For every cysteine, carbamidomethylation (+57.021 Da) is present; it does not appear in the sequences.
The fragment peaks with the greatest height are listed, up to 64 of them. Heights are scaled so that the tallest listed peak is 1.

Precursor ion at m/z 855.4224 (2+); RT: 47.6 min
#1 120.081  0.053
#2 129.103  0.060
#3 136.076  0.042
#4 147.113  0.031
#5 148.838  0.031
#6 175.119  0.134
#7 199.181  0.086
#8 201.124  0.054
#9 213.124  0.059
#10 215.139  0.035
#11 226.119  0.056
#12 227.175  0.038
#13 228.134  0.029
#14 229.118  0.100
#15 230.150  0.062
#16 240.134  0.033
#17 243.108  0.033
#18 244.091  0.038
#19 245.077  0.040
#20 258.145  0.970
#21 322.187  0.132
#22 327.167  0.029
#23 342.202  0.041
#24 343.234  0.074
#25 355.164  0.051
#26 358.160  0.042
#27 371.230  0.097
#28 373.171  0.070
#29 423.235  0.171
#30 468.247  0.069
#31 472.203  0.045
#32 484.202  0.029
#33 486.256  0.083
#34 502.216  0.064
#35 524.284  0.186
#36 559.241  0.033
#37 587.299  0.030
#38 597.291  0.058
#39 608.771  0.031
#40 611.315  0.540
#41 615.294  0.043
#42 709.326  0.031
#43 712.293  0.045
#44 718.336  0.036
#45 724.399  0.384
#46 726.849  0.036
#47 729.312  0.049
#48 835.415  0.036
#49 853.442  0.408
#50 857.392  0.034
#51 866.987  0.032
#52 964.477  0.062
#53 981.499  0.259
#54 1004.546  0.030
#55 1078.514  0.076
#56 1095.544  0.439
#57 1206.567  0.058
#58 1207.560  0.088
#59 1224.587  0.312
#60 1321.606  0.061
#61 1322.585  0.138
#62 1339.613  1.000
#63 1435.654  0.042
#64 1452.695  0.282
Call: SGIIDENQELSTTFR
How sure: 99%
Molecular formula: C72H116N20O28
Mass error: +2.0 ppm
Bonds covered: 12 of 14
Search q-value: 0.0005
Order taken from the database: S1-I3
Fragment annotation: {"y1": 175.119, "y2": 322.187, "y3": 423.235, "y4": 524.284, "y5": 611.315, "y6": 724.399, "y7": 853.442, "y8": 981.499, "y9": 1095.544, "y10": 1224.587, "y11": 1339.613, "y12": 1452.695, "y12²⁺": 726.849, "b3": 258.145, "b4": 371.230, "b5": 486.256, "b6": 615.294, "b8": 857.392, "y8-NH3": 964.477, "y9-NH3": 1078.514, "y10-H2O": 1206.567, "y10-NH3": 1207.560, "y11-H2O": 1321.606, "y11-NH3": 1322.585, "y12-NH3²⁺": 718.336, "b3-H2O": 240.134, "b5-H2O": 468.247, "b6-H2O": 597.291, "a3": 230.150, "a4": 343.234, "a6": 587.299, "internal II-CO": 199.181, "internal LS": 201.124, "internal II": 227.175, "internal ID": 229.118, "internal NQ": 243.108, "internal EN": 244.091, "internal DE": 245.077, "internal IID": 342.202, "internal IDE": 358.160, "internal IDEN": 472.203, "F immonium": 120.081}

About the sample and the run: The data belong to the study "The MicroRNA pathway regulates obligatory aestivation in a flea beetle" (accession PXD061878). The sample under study is from Psylliodes chrysocephalus. Recorded for this sample: material: whole body, adult females (pool of 4). The protease used was trypsin. Acquired on Q Exactive with HCD.